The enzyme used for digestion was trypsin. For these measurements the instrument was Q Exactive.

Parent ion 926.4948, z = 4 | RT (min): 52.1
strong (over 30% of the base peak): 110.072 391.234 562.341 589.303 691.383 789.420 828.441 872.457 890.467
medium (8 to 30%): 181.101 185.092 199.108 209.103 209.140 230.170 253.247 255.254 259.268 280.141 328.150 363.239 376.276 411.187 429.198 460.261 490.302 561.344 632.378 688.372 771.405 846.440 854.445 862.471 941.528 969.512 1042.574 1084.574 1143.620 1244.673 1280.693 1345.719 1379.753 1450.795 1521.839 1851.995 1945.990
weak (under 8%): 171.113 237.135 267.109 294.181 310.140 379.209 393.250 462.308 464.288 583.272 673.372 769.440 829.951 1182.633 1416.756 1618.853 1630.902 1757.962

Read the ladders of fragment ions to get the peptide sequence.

Given a precursor m/z of 926.4948 and a charge of 4+, the neutral mass equals 3701.950 Da.

In the y series, reading runs from the C-terminus and begins at water plus a proton (19.018):
y1 376.276: +357.258 = K(+229.16)
y 562.341: +186.065 = a gap consistent with W, or A + D, or E + G
y 691.383: +129.042 = E
y 828.441: +137.058 = H
y 941.528: +113.087 = L/I
y 1042.574: +101.046 = T
y 1143.620: +101.046 = T
y 1244.673: +101.053 = T
y 1345.719: +101.046 = T
y 1416.756: +71.037 = A
y 1618.853: +202.097 = a gap consistent with A + M, or C + V, or T + T
y 1945.990: +327.137 = residues left unassigned
Final y -> MH+: 1756.97 = residues left unassigned

Start at 1.007 (a proton) and follow the b series from the N-terminus:
b2 460.261: +459.254 = a gap consistent with E + T, or M + V, after taking off the terminal +229.16
b3 589.303: +129.042 = E
b4 688.372: +99.069 = V
b5 789.420: +101.048 = T
b6 890.467: +101.047 = T
b8 1084.574: +194.107 = tentatively P + P
b10 1280.693: +196.119 = a gap consistent with P + V
b11 1379.753: +99.060 = V
b12 1450.795: +71.042 = A
b13 1521.839: +71.044 = A
b15 1757.962: +236.123 = a gap consistent with H + V

That gives <gap 459.254>EVTT<gap 194.107><gap 196.119>VAA<gap 236.123><gap 327.137><gap 202.097>ATTTTLHE<gap 186.065>K[+229.1629]; these steps do not settle the rest. Each L may be isoleucine.

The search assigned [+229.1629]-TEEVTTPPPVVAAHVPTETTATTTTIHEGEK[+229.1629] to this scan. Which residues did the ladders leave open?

459.254 Da is [+229.1629]-TE, whose residues add up to 459.253.
194.107 Da is PP, whose residues add up to 194.106.
196.119 Da is PV, whose residues add up to 196.121.
236.123 Da is HV, whose residues add up to 236.127.
327.137 Da is PTE, whose residues add up to 327.143.
202.097 Da is TT, whose residues add up to 202.095.
186.065 Da is GE, whose residues add up to 186.064.
Its calculated mass is 3701.941 Da, and the precursor gives 3701.950.

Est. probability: 99%
Explained peaks:
- 376.276: y1
- 562.341: y3
- 691.383: y4
- 828.441: y5
- 941.528: y6
- 1042.574: y7
- 1143.620: y8
- 1244.673: y9
- 1345.719: y10
- 1416.756: y11
- 1618.853: y13
- 1945.990: y16
- 460.261: b2
- 589.303: b3
- 688.372: b4
- 789.420: b5
- 890.467: b6
- 1084.574: b8
- 1280.693: b10
- 1379.753: b11
- 1450.795: b12
- 1521.839: b13
- 829.951: b14++
- 1757.962: b15
- 673.372: y4-H2O
- 771.405: b5-H2O
- 872.457: b6-H2O
- 969.512: b7-H2O
- 862.471: a6
- 171.113: internal VA
- 199.108: internal TP
- 209.103: internal AH
- 209.140: internal HV-CO
- 237.135: internal HV
- 267.109: internal HE
- 280.141: internal AAH
- 294.181: internal PPV
- 310.140: internal PTE-H2O
- 328.150: internal PTE
- 379.209: internal VAAH
- 391.234: internal PPPV
- 393.250: internal PPVV
- 429.198: internal PTET
- 464.288: internal PPVVA
- 490.302: internal PPPVV
- 561.344: internal PPPVVA
- 110.072: Imm-H
- 230.170: cleaved tag